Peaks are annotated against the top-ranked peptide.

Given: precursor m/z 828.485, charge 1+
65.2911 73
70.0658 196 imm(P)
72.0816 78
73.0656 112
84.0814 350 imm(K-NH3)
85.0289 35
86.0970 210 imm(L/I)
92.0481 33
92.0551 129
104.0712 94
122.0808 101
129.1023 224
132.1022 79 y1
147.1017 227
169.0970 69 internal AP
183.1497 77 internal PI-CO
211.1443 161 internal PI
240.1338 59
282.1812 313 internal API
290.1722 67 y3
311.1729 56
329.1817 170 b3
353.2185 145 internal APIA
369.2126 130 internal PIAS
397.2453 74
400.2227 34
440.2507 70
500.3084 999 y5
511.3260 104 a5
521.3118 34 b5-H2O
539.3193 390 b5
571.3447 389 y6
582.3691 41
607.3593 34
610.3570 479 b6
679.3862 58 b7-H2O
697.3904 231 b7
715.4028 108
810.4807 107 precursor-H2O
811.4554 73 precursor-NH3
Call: KEAPIASL
How sure: 99%
Chemical formula: C37H65N9O12
Theoretical neutral mass: 827.4753 Da
Explained intensity: 75%
Backbone bonds with an ion: 5 of 7
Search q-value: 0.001
Taxon: Homo sapiens
Stretches of unproven order: K1-E2, P4-I5

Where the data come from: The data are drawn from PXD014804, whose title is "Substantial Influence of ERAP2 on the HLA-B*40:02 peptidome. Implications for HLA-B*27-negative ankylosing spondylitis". The biological material was derived from Homo sapiens. Conditions of this sample: strain: HMy2.C1R transfected with HLA-B*40:02; material: B lymphoblastoid cells; extract: HLA class I-bound peptides (W6/32 immunoaffinity, acid elution). The peptides were not produced by a protease digestion step. Data were collected with HCD fragmentation on Q Exactive.